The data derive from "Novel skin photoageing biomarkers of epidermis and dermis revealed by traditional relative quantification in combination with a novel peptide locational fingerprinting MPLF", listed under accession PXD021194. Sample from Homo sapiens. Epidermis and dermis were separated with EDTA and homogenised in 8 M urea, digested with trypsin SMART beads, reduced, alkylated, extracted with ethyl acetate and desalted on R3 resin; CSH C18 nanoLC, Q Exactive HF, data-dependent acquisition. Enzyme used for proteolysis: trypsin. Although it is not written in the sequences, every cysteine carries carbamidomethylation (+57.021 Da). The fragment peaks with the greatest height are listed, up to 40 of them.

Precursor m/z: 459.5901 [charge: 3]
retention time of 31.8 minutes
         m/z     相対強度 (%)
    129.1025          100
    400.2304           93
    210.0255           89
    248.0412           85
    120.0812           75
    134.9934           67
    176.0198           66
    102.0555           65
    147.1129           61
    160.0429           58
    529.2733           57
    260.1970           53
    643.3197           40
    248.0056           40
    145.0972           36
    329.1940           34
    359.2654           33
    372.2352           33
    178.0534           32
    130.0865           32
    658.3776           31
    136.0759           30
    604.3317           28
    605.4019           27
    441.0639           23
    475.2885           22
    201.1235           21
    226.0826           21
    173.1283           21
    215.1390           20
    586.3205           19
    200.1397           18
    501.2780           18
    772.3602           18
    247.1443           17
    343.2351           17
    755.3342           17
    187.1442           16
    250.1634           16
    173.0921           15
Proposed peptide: RTAAENEFVVLK, near certain
PTMs: none
Molecular formula: C61H101N17O19
Theoretical neutral mass: 1375.7460 Da
Precursor error: +1.8 ppm
Share of listed intensity explained: 48%
Neutral mass: 1375.748 Da
Stretches of unproven order: R1-A3, F8-V9
Marked peaks: y1 = 147.1129; y2 = 260.1970; y3 = 359.2654; y5 = 605.4019; b3 = 329.1940; b4 = 400.2304; b5 = 529.2733; b6 = 643.3197; b7 = 772.3602; y1-H2O = 129.1025; y1-NH3 = 130.0865; b7-NH3 = 755.3342; a4 = 372.2352; a5 = 501.2780; imm E = 102.0555; imm F = 120.0812